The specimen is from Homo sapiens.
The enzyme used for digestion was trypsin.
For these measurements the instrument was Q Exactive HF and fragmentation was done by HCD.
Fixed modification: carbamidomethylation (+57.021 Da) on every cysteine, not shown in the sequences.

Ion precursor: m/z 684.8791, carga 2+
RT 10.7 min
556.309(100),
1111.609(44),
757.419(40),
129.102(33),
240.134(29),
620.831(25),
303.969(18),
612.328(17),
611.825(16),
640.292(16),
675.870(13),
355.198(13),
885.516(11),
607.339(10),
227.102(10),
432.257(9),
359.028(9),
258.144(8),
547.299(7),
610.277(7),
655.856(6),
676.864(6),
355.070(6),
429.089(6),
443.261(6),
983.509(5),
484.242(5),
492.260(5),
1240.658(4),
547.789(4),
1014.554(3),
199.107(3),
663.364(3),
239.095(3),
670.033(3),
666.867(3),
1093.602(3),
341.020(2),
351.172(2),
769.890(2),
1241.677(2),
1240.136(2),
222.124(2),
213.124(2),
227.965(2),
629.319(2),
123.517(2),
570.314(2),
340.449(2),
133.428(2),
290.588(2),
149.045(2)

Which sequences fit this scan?
KEPEKPIDREK
P(correct): 99%
Lower-ranked matches: none

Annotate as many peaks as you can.
y3 (432.26), y6 (757.42), y7 (885.52), y7 2+ (443.26), y8 (1014.55), y9 (1111.61), y9 2+ (556.31), y10 (1240.66), y10 2+ (620.83), b2 (258.14), b3 (355.20), b4 (484.24), b5 (612.33), b9 (1093.60), b9 2+ (547.30), b10 2+ (611.83), y1-H2O (129.10), y9-NH3 2+ (547.79), b2-H2O (240.13), precursor-H2O 2+ (675.87), int EP-CO (199.11), int EP (227.10)

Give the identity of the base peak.
At m/z 556.309 the ion is y9 2+, which denotes the last 9 residues (PEKPIDREK), charge 2+.

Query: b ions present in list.
b2, b3, b4, b5, b9 and b10.